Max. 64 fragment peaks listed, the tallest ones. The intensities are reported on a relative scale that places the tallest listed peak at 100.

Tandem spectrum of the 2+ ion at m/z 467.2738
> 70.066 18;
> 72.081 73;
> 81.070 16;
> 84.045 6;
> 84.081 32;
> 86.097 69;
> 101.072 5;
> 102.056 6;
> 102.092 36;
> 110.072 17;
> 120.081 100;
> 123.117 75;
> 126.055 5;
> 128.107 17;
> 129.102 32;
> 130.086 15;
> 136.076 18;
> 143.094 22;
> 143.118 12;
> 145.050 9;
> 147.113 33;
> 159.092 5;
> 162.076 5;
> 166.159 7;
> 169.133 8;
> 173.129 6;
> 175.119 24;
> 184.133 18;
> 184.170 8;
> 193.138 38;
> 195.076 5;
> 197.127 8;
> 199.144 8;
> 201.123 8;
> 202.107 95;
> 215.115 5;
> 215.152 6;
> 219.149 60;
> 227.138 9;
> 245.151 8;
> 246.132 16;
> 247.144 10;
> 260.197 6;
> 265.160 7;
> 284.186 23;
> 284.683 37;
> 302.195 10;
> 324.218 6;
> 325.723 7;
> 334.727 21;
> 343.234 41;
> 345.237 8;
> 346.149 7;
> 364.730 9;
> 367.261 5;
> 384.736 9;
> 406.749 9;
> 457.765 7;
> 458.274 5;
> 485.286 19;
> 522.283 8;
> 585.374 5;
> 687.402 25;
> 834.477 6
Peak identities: imm P (70.066); imm V (72.081); imm K-NH3 (84.081); imm L/I (86.097); imm F (120.081); y1-H2O (129.102); y1-NH3 (130.086); y1 (147.113); a2 (219.149); b2 (247.144); y3 (343.234); y7 (687.402); y8 (834.477)
Possible sequences:
1) VFGSSLPVK (0.99)
Modifications: none; Elemental formula: C44H72N10O12; Theoretical neutral mass: 932.5331 Da; Mass error: -0.1 ppm; Backbone bonds with an ion: 4 of 8; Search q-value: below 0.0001; Observed mass: 932.533 Da; Order not shown by the fragments: G3-L6, P7-V8

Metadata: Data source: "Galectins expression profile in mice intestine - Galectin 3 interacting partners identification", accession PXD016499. In terms of species, the sample is from Mus musculus. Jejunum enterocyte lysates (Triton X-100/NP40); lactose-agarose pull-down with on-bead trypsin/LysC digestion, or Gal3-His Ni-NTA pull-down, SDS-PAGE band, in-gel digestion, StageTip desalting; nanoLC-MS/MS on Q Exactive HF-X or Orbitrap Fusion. Sample conditions: strain: C57BL/6; material: jejunum enterocytes. The protein sample was treated with trypsin for digestion. Fragmentation by HCD.